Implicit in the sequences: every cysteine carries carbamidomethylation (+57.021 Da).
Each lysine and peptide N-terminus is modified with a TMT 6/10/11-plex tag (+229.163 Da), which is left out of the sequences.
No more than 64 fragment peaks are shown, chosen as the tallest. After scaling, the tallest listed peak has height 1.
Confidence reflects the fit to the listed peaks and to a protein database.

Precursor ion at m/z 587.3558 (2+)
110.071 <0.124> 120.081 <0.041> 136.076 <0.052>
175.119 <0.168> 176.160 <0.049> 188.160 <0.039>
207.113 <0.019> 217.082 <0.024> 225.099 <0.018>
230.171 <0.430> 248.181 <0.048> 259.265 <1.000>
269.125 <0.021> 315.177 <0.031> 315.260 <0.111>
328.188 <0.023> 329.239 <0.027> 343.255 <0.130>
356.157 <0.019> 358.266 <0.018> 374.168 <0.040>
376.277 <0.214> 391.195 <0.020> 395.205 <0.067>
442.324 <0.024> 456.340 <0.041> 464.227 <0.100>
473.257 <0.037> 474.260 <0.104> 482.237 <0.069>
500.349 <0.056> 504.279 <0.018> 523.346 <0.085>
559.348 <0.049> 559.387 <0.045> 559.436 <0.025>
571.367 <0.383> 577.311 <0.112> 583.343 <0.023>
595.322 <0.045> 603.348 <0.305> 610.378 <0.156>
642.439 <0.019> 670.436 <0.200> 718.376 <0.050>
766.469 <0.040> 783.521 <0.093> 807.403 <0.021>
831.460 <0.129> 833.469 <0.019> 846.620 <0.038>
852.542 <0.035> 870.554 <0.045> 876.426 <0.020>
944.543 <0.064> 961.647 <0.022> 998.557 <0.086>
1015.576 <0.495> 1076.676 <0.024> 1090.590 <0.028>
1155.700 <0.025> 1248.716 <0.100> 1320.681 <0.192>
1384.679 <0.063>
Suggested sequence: IIDVLSER
Est. probability: 99%
Mods: only the fixed ones | Elemental formula: C49[13C]4H93N12[15N]O16 | Mass error: +0.2 ppm | Cleavages seen: 7 of 7 | Species: Bacillus subtilis | Residues whose order the peaks leave open: none
Peaks accounted for:
110.071 <0.124>(unassigned) 120.081 <0.041>(unassigned) 136.076 <0.052>(unassigned)
175.119 <0.168>(y(1)) 176.160 <0.049>(unassigned) 188.160 <0.039>(unassigned)
207.113 <0.019>(unassigned) 217.082 <0.024>(unassigned) 225.099 <0.018>(unassigned)
230.171 <0.430>(whole tag) 248.181 <0.048>(unassigned) 259.265 <1.000>(unassigned)
269.125 <0.021>(unassigned) 315.177 <0.031>(unassigned) 315.260 <0.111>(a(1))
328.188 <0.023>(internal IDV) 329.239 <0.027>(unassigned) 343.255 <0.130>(b(1))
356.157 <0.019>(unassigned) 358.266 <0.018>(unassigned) 374.168 <0.040>(y(3)-NH3)
376.277 <0.214>(unassigned) 391.195 <0.020>(y(3)) 395.205 <0.067>(unassigned)
442.324 <0.024>(unassigned) 456.340 <0.041>(b(2)) 464.227 <0.100>(unassigned)
473.257 <0.037>(unassigned) 474.260 <0.104>(unassigned) 482.237 <0.069>(unassigned)
500.349 <0.056>(unassigned) 504.279 <0.018>(y(4)) 523.346 <0.085>(unassigned)
559.348 <0.049>(unassigned) 559.387 <0.045>(unassigned) 559.436 <0.025>(unassigned)
571.367 <0.383>(b(3)) 577.311 <0.112>(unassigned) 583.343 <0.023>(unassigned)
595.322 <0.045>(unassigned) 603.348 <0.305>(y(5)) 610.378 <0.156>(unassigned)
642.439 <0.019>(a(4)) 670.436 <0.200>(b(4)) 718.376 <0.050>(y(6))
766.469 <0.040>(unassigned) 783.521 <0.093>(b(5)) 807.403 <0.021>(unassigned)
831.460 <0.129>(y(7)) 833.469 <0.019>(unassigned) 846.620 <0.038>(unassigned)
852.542 <0.035>(b(6)-H2O) 870.554 <0.045>(b(6)) 876.426 <0.020>(unassigned)
944.543 <0.064>(unassigned) 961.647 <0.022>(unassigned) 998.557 <0.086>(unassigned)
1015.576 <0.495>(unassigned) 1076.676 <0.024>(unassigned) 1090.590 <0.028>(unassigned)
1155.700 <0.025>(unassigned) 1248.716 <0.100>(unassigned) 1320.681 <0.192>(unassigned)
1384.679 <0.063>(unassigned)

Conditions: The sample comes from Bacillus subtilis PY79. Sample conditions: strain: PY79; material: mature spores; extract: high pH reversed-phase peptide fraction; fraction: 4. Protease used: trypsin. What were the spectra measured on? Orbitrap Fusion.